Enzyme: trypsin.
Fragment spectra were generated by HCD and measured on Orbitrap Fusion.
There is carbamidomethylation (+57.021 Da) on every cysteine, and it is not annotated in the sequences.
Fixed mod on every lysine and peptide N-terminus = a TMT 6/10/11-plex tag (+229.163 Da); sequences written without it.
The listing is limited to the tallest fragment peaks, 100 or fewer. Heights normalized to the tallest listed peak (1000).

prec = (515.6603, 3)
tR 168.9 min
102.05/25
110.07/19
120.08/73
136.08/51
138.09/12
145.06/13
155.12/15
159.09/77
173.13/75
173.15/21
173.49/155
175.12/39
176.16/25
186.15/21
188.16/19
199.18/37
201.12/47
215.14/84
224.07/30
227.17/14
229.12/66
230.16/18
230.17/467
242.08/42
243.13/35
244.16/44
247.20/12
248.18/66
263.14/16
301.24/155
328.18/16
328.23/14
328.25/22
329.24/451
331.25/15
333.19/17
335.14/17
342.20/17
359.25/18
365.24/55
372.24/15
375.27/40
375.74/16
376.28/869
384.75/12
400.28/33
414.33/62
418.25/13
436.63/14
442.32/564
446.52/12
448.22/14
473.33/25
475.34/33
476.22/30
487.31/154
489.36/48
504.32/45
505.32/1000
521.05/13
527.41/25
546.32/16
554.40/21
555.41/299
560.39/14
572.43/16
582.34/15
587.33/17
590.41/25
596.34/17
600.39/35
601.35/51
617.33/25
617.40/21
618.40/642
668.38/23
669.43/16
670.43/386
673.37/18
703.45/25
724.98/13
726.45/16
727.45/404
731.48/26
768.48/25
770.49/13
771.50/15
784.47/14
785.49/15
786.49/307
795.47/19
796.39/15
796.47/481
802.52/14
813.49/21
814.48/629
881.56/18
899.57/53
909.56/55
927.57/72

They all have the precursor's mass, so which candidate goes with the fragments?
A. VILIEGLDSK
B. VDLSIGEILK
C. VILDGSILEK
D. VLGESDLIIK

(C)
Matched b and y ion counts: 4 for A, 5 for B, 11 for C and 4 for D.

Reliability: 99%
Peak assignments: {"505.32": "y2", "376.28": "y1", "618.40": "y3", "814.48": "b6", "442.32": "b2", "796.47": "b6-H2O", "230.17": "intact tag", "329.24": "b1", "727.45": "b5", "670.43": "b4", "786.49": "a6", "555.41": "b3", "301.24": "a1", "487.31": "y2-H2O", "215.14": "int LE-CO", "173.13": "int SI-CO", "927.57": "b7", "229.12": "int LD", "414.33": "a2", "909.56": "b7-H2O", "899.57": "a7", "201.12": "int SI", "244.16": "y2-H2O++", "199.18": "int IL-CO", "600.39": "y3-H2O", "243.13": "int LE", "731.48": "y4", "527.41": "a3", "102.05": "imm(E)", "359.25": "y1-NH3", "342.20": "int ILD", "227.17": "int IL", "145.06": "int GS"}